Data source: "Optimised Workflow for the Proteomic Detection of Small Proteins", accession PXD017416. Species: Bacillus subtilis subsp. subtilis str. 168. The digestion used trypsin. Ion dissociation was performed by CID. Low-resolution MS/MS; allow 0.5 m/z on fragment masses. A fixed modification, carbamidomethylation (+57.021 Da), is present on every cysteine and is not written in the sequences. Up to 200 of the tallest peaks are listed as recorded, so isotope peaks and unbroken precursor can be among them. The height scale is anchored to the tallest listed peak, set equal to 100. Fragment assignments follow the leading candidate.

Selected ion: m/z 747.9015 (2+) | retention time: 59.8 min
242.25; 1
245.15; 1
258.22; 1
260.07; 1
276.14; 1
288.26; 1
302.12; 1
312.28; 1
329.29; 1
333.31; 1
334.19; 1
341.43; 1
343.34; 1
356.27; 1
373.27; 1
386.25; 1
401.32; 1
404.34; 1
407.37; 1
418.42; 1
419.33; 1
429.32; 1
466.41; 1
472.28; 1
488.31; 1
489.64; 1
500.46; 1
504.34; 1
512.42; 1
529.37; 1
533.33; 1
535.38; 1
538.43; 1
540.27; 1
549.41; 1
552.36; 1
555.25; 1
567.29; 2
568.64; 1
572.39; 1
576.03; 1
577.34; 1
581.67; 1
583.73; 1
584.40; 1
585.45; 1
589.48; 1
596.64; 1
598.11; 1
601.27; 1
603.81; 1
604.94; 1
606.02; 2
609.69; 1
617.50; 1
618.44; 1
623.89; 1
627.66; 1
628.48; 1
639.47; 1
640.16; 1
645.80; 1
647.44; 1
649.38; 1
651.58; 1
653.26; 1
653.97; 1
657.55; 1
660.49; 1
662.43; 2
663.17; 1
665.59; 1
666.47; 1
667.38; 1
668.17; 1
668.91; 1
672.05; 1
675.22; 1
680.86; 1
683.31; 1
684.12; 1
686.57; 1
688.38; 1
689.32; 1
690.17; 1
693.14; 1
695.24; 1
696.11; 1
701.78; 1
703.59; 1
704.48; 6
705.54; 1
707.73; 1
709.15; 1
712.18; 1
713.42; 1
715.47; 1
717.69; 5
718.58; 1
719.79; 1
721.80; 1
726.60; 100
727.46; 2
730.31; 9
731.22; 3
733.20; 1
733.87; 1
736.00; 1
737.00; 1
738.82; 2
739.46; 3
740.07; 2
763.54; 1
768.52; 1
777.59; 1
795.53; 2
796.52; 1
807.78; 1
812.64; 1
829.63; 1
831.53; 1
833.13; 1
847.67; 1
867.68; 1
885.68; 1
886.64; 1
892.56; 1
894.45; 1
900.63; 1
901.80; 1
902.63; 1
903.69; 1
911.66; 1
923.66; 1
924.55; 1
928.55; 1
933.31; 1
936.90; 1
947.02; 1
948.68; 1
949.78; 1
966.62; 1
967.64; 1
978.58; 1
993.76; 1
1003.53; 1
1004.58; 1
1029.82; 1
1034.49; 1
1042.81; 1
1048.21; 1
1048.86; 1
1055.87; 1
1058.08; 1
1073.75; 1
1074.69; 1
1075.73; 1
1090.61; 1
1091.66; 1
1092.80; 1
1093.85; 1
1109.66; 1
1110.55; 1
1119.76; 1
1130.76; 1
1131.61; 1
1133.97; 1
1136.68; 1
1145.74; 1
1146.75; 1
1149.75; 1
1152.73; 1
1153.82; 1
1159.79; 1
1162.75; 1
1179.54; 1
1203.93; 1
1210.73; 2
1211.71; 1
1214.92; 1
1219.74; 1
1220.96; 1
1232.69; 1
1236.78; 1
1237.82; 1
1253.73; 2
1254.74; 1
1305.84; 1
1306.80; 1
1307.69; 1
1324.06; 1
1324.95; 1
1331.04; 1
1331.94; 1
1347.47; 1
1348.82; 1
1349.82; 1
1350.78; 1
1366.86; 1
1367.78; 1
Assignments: none
Call: not identified
Measured neutral mass: 1493.788 Da